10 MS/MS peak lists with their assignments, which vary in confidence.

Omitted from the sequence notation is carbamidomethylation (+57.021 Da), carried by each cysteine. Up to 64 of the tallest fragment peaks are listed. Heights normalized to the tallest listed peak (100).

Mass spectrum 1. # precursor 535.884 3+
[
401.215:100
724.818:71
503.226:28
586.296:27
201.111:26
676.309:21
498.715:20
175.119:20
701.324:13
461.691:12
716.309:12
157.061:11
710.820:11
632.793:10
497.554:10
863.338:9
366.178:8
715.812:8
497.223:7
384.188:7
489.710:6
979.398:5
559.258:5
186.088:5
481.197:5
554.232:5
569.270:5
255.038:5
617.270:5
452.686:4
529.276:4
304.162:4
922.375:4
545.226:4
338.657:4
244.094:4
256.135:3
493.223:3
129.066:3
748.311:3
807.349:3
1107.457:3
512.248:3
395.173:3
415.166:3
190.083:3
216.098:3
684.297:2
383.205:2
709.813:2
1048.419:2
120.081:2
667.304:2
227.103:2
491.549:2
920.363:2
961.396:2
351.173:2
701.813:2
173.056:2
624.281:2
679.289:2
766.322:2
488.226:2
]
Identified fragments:
F immonium	120.081
b2-H3PO4	157.061
internal-DG	173.056
y1	175.119
internal-GQ	186.088
y3^2+	201.111
internal-PE	227.103
b3-H3PO4	244.094
b2	255.038
y4-H2O^2+	256.135
y2	304.162
b6-H3PO4^2+	338.657
y3-H2O	383.205
y3-NH3	384.188
y3	401.215
b8-H3PO4^2+	461.691
p-H3PO4^3+	503.226
y4-NH3	512.248
y4	529.276
b10-H3PO4^2+	554.232
y9^2+	559.258
y5-NH3	569.270
y5	586.296
y10-NH3^2+	624.281
y10^2+	632.793
y11^2+	676.309
y6-NH3	684.297
y6	701.324
y12-H3PO4^2+	710.820
b7-H3PO4	807.349
b8-H3PO4	922.375
b9-H3PO4	979.398
b10-H3PO4	1107.457
Proposed sequence: SS[Phospho]SFREMDGQPER
How sure: likely
Also possible: SSS[Phospho]FREMDGQPER - unlikely; S[Phospho]SSFREMDGQPER - unlikely
Localization is not certain.

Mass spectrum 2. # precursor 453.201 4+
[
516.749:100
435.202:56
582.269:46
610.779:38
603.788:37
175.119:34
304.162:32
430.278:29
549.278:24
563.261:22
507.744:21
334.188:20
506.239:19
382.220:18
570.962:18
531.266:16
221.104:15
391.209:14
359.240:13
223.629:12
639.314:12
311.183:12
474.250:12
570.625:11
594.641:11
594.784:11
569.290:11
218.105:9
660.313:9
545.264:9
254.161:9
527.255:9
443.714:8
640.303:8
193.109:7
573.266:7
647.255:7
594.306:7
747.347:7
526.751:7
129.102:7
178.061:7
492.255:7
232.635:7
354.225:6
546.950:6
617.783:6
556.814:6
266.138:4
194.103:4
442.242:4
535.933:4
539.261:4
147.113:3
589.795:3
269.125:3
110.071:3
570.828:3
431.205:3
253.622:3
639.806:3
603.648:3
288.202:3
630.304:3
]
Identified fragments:
H immonium	110.071
y1	175.119
y3^2+	218.105
b2-H3PO4	221.104
y4^2+	253.622
y2	304.162
b3-H3PO4	334.188
b4-H3PO4	391.209
y3	435.202
y8-NH3^2+	443.714
b5-H3PO4	492.255
y4	506.239
y9-H2O^2+	507.744
y9^2+	516.749
b10-H3PO4^2+	526.751
b10-H3PO4^2+ iso1	527.255
b6-H3PO4	549.278
y5	563.261
y10-H2O^2+	573.266
y10^2+	582.269
b12-H3PO4^2+	603.788
y11^2+	610.779
b6	647.255
y6	660.313
y7	747.347
Proposed sequence: T[Phospho]HLGTGMERSPGAMER
How sure: confident

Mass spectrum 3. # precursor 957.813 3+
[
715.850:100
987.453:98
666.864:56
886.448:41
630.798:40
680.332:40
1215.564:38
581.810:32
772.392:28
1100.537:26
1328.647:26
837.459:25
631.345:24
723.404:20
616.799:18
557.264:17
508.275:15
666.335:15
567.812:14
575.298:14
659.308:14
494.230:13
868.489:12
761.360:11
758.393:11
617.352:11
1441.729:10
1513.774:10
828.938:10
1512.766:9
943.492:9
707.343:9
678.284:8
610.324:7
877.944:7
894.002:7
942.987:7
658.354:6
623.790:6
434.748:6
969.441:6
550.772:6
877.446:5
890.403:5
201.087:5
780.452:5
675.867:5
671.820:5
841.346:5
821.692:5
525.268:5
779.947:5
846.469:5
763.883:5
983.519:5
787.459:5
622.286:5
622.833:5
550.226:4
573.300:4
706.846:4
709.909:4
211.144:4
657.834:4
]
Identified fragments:
b2	211.144
y8^2+	494.230
b9-H3PO4^2+	508.275
internal-PEGEH	550.226
y9^2+	550.772
b9^2+	557.264
y4	575.298
b10-H3PO4^2+	581.810
b10-NH3^2+	622.286
b10^2+	630.798
b11-H3PO4^2+	631.345
b12-H3PO4^2+	666.864
b11-NH3^2+	671.820
internal-PEGEHQ	678.284
b11^2+	680.332
b12-H2O^2+	706.846
b12-NH3^2+	707.343
b12^2+	715.850
b13-H3PO4^2+	723.404
y6	761.360
b13-NH3^2+	763.883
b13^2+	772.392
b14-H3PO4^2+	779.947
b14-H3PO4^2+ iso1	780.452
b7-H3PO4	787.459
b14^2+	828.938
b15-H3PO4^2+	837.459
b15-H2O^2+	877.446
b15-H2O^2+ iso1	877.944
b15^2+	886.448
y7	890.403
b16-H3PO4^2+	894.002
b16^2+	942.987
b16^2+ iso1	943.492
y8-H2O	969.441
y8	987.453
y9	1100.537
y10	1215.564
y11	1328.647
y12	1441.729
y13	1512.766
y13 iso1	1513.774
Proposed sequence: LPLT[Phospho]RSHNNFVAILDLPEGEHQYK
How sure: possible
Also possible: LPLTRS[Phospho]HNNFVAILDLPEGEHQYK - possible
Localization is not certain.

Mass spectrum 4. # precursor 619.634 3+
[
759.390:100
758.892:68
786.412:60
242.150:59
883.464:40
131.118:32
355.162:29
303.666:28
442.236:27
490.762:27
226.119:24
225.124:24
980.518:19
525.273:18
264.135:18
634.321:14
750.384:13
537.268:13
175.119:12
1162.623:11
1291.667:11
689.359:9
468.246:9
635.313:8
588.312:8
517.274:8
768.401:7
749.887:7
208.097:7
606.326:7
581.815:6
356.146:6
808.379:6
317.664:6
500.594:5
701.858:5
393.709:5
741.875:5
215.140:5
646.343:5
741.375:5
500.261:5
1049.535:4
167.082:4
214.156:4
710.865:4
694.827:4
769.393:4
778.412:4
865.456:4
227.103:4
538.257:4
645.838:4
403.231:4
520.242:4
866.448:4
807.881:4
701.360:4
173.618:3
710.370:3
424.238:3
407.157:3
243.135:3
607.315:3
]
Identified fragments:
y1	175.119
a2	214.156
internal-EI-CO	215.140
b2-NH3	225.124
internal-QP	226.119
internal-PQ[Deamidated]	227.103
b2	242.150
internal-EI	243.135
internal-QPQ[Deamidated]	355.162
internal-PQ[Deamidated]E	356.146
y7^2+	393.709
y3	403.231
y8^2+	442.236
b4	468.246
y9^2+	490.762
y4	517.274
y10-H3PO4^2+	525.273
y11-H3PO4^2+	581.815
y5	588.312
y12-H3PO4^2+	646.343
y6	689.359
b6	710.370
y13-H3PO4^2+	710.865
y14-H3PO4^2+	759.390
y7-H2O	768.401
y7-NH3	769.393
y7	786.412
y14^2+	808.379
y8-H2O	865.456
y8-H2O iso1	866.448
y8	883.464
y9	980.518
y10-H3PO4	1049.535
y11-H3PO4	1162.623
y12-H3PO4	1291.667
Proposed sequence: LQPQ[Deamidated]EIS[Phospho]PPPTANLDR
How sure: probable
Also possible: LQPQEIS[Phospho]PPPTANLDR selected as M+1 - unlikely
The 1 Da shift has two readings: isotope or deamidation.

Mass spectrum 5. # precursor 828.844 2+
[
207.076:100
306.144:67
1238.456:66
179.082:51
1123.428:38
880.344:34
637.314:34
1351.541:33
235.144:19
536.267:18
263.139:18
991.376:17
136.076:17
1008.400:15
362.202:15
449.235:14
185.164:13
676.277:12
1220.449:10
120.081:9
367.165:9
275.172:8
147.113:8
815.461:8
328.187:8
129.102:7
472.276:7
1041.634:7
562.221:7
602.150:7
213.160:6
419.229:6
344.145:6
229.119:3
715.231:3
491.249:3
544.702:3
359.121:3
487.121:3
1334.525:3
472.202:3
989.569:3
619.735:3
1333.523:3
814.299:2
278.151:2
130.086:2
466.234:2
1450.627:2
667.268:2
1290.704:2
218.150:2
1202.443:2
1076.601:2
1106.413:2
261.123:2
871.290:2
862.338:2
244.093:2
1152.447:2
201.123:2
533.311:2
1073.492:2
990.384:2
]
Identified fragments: no ion series assigned
Proposed sequence: no confident match

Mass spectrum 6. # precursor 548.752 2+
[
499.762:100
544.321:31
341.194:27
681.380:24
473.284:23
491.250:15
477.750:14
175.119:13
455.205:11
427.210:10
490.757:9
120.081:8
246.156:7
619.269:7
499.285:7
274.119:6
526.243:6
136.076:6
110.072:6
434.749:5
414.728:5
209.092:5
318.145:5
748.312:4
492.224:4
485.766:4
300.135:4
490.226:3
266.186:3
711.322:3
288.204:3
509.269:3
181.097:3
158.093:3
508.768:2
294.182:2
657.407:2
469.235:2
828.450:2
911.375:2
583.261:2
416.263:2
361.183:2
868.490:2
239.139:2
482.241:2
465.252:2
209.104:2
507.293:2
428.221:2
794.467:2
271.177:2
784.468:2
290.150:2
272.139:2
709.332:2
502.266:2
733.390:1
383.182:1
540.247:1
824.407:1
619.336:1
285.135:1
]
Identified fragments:
H immonium	110.072
F immonium	120.081
y1-NH3	158.093
y1	175.119
internal-HA	209.104
y2-NH3	271.177
internal-FH	285.135
y2	288.204
b3-H3PO4	318.145
y6^2+	341.194
y7^2+	414.728
y3	416.263
b4-H3PO4	455.205
y8^2+	465.252
y4	473.284
p-H3PO4^2+	499.762
b5-H3PO4	526.243
y5	544.321
b6-H3PO4	583.261
y6	681.380
b7-H3PO4	711.322
b8-H3PO4	824.407
y7	828.450
Proposed sequence: S[Phospho]TFHAGQLR
How sure: probable
Also possible: ST[Phospho]FHAGQLR - unlikely
Localization is not certain.

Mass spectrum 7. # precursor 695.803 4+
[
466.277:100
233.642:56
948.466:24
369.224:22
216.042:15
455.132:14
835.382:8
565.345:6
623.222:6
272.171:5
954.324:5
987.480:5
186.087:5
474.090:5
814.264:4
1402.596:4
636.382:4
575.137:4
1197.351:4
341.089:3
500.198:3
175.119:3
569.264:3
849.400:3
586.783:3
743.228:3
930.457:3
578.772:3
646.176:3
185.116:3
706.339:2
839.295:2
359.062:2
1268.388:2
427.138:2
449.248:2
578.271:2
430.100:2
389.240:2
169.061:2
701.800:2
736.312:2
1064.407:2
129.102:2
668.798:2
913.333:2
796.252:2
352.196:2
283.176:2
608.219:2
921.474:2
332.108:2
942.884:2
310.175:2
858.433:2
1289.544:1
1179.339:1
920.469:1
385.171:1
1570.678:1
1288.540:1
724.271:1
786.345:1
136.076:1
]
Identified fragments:
Y immonium	136.076
y1	175.119
y3^2+	185.116
Y(ph) immonium	216.042
y4^2+	233.642
y2	272.171
y5^2+	283.176
internal-PY[Phospho]	341.089
y3-NH3	352.196
y3	369.224
y4-NH3	449.248
internal-PY[Phospho]N	455.132
y4	466.277
y5	565.345
internal-T[Phospho]DDY	575.137
internal-PY[Phospho]NPA	623.222
y6	636.382
b11^2+	701.800
b6	706.339
internal-PAT[Phospho]DDY	743.228
b7	835.382
a8	920.469
a8 iso1	921.474
b8-H2O	930.457
b8	948.466
b10	1288.540
b10 iso1	1289.544
b11	1402.596
b13	1570.678
Proposed sequence: VKEEGYELPY[Phospho]NPAT[Phospho]DDYAVPPPR
How sure: possible
Also possible: VKEEGYELPY[Phospho]NPATDDY[Phospho]AVPPPR - possible
Localization is not certain.

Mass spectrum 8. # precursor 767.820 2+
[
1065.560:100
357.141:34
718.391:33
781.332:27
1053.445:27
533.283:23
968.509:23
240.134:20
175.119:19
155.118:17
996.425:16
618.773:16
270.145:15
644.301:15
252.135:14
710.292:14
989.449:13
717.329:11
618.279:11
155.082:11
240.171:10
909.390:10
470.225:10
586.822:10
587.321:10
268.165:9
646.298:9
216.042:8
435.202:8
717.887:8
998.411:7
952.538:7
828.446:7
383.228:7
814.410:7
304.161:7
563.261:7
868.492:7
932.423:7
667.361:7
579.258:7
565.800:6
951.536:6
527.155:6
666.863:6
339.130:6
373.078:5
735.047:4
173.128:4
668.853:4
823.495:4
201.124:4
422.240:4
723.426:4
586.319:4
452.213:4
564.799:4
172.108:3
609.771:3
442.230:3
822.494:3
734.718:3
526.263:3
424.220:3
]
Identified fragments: no ion series assigned
Proposed sequence: unknown

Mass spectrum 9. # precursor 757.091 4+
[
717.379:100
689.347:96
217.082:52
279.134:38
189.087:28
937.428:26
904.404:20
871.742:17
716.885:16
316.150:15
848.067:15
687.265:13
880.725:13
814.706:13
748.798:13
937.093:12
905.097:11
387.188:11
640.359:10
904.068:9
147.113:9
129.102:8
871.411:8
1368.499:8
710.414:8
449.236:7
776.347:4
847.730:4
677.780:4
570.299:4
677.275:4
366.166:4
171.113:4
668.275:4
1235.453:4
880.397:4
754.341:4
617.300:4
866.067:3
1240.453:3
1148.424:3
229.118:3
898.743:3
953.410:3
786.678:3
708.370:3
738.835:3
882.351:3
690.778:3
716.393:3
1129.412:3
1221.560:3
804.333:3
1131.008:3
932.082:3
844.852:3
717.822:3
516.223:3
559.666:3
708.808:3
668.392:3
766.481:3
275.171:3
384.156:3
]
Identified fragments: no ion series assigned
Proposed sequence: unknown

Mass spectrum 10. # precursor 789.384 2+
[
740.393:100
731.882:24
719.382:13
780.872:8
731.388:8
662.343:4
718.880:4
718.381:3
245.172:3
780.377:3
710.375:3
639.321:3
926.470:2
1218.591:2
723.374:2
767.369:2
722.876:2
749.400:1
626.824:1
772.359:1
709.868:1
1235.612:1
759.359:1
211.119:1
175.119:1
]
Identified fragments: no ion series assigned
Proposed sequence: no reliable match

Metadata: Reanalysis of public phosphoproteomics data to estimate false localisation rate of phosphosites using a non-modifiable decoy amino acid (alanine, leucine, glycine, glutamate, aspartate, proline). These runs are a synthetic phosphopeptide library dataset with known phosphosites, used as an answer key to compare decoy-based, model-based and answer-key FLR estimates across search pipelines. These are synthetic peptides, not a digest.